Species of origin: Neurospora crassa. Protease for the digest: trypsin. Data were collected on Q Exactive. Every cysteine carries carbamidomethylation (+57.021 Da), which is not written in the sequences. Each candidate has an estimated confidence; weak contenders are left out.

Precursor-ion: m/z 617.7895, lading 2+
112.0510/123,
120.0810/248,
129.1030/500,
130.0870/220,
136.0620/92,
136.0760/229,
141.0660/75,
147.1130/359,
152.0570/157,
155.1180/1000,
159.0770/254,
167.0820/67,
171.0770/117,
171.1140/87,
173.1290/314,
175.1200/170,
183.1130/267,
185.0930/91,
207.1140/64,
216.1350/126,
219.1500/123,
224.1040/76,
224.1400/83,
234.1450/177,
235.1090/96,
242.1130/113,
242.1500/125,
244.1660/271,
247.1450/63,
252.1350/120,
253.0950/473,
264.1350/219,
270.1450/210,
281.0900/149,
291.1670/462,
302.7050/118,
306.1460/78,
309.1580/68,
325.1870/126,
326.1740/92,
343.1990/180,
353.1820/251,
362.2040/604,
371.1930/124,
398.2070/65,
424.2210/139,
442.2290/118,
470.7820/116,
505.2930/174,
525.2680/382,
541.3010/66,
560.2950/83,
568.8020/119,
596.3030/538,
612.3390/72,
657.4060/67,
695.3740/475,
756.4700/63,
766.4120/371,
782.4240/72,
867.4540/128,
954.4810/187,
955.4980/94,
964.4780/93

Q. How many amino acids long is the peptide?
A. It has 12 residues.

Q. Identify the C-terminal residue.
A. Lysine (K)

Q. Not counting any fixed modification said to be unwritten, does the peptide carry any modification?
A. Yes (phosphorylation on S1).

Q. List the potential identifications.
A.
1) S[Phospho]ISTAVAYAGSK [99%]

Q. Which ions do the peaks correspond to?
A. y1 at 147.1130, y2 at 234.1450, y3 at 291.1670, y4 at 362.2040, y5 at 525.2680, y6 at 596.3030, y7 at 695.3740, y8 at 766.4120, y9 at 867.4540, b2 at 281.0900, y1-18 at 129.1030, y1-17 at 130.0870, y2-18 at 216.1350, b2-98 at 183.1130, b3-98 at 270.1450, b4-98 at 371.1930, b5-98 at 442.2290, b6-98 at 541.3010, b7-98 at 612.3390, a2 at 253.0950, precursor-98(2+) at 568.8020, int. AV at 171.1140, int. AY-28 at 207.1140, int. AY at 235.1090, int. AVA at 242.1500, int. AYA at 306.1460, int. TAVA at 343.1990, immonium Y at 136.0760

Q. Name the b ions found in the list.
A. b2.